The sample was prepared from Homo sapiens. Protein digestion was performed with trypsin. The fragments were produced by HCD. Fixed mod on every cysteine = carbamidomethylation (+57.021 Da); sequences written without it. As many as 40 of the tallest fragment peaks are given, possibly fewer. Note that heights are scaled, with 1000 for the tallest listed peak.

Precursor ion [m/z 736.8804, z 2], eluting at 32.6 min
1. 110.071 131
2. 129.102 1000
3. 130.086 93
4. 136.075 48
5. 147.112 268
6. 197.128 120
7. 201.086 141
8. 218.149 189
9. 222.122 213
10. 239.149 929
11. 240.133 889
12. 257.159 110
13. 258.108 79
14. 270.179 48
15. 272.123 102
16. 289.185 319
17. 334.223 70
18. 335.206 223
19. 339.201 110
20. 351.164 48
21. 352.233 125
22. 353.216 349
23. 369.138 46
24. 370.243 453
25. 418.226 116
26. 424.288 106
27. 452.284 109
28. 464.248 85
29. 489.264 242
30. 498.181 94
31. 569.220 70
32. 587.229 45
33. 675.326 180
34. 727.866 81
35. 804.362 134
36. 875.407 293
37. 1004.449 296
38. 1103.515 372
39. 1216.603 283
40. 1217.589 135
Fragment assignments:
ion	m/z
y1-H2O	129.102
y1-NH3	130.086
y1	147.112
internal Q[Deamidated]A	201.086
y2	218.149
b2-H2O	239.149
b2-NH3	240.133
b2	257.159
internal AEG	258.108
internal AEA	272.123
y3	289.185
b3-H2O	352.233
b3-NH3	353.216
b3	370.243
y4	418.226
b4-NH3	452.284
y5	489.264
y7	675.326
prec-H2O 2+	727.866
y8	804.362
y9	875.407
y10	1004.449
y11	1103.515
y12	1216.603
Proposed peptides:
#1 QKIVQ[Deamidated]AEGEAEAAK, probability 0.99
Formula: C62H105N17O24; Monoisotopic mass: 1471.7518 Da; Share of listed intensity explained: 82%; Protein match: Prohibitin-2 (PHB2, Q99623); Position in protein: 223-236; Taxon: Homo sapiens